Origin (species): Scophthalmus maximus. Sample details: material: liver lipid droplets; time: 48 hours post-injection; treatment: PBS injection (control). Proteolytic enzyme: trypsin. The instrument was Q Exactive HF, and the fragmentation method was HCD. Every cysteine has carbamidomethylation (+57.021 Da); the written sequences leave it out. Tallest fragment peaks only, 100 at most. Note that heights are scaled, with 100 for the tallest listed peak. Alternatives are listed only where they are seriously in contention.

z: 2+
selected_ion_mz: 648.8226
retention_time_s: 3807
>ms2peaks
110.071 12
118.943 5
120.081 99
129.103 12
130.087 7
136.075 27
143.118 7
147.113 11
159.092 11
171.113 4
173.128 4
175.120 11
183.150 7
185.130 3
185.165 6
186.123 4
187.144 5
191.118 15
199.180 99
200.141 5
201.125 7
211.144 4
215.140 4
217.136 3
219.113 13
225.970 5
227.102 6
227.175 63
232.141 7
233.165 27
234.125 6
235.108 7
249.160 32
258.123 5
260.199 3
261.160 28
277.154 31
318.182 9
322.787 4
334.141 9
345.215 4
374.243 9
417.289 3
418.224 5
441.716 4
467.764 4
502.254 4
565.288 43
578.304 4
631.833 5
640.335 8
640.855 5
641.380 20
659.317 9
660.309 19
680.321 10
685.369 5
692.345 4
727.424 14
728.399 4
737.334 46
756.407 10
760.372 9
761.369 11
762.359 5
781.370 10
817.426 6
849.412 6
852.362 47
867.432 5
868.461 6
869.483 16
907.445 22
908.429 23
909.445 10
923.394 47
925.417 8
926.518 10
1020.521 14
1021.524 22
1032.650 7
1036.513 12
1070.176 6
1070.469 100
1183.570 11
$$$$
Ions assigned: y1 +R at 175.12, y2 +G at 232.14, y3 +W at 418.22, y4 +F at 565.29, y5 +N(deam) at 680.32, y6 +G at 737.33, y7 +D at 852.36, y8 +A at 923.39, y9 +F at 1070.47, y10 +I at 1183.57, b2 +II at 227.18, b3 +F at 374.24, a2 at 199.18, internal FA-CO at 191.12, internal FA at 219.11, internal IF-CO at 233.17, internal IF at 261.16, internal FAD at 334.14, imm F at 120.08, imm W at 159.09
What it could be:
#1 IIFADGN(deam)FWGR (near certain, 99%)
Molecular formula: C62H85N15O16
Cleavages seen: 10 of 10
Measured neutral mass: 1295.631 Da